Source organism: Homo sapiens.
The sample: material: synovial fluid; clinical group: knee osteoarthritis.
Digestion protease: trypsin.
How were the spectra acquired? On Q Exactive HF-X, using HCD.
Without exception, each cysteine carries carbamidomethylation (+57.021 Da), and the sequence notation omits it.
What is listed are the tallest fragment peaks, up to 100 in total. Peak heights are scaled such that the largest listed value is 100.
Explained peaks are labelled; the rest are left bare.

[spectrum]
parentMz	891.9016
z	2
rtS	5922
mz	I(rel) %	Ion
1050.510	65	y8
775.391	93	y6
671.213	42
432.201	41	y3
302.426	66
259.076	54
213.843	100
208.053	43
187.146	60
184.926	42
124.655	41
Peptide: DTNECIQFPFVCPR
Confidence: low
Precursor neutral mass: 1781.789 Da